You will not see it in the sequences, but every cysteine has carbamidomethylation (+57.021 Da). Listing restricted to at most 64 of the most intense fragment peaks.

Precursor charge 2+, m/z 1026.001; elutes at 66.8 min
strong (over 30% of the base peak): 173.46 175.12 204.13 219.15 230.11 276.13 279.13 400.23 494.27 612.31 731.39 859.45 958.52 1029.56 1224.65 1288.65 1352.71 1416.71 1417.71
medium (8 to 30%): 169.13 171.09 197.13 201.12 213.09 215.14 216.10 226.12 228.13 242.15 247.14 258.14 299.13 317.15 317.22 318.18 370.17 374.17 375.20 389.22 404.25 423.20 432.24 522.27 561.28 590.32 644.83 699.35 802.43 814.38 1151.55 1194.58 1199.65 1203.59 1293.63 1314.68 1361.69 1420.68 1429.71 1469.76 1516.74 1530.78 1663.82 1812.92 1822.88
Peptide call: SQSAFSEDGLAVGAGLEDLGK
How sure: high
Modified residues: none; Elemental formula: C87H139N23O34; Monoisotopic mass: 2049.9855 Da; Intensity explained: 27%; Neutral mass: 2049.987 Da
Fragment ions: 204.13 -> y2; 317.22 -> y3; 432.24 -> y4; 561.28 -> y5; 731.39 -> y7; 802.43 -> y8; 859.45 -> y9; 958.52 -> y10; 1029.56 -> y11; 1199.65 -> y13; 1314.68 -> y14; 1530.78 -> y16; 216.10 -> b2; 374.17 -> b4; 228.13 -> AVG internal; 242.15 -> GLA internal

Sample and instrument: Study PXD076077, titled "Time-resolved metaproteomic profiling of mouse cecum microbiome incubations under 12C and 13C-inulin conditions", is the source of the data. The protein sample was treated with trypsin for digestion. Measured on Orbitrap Fusion (HCD).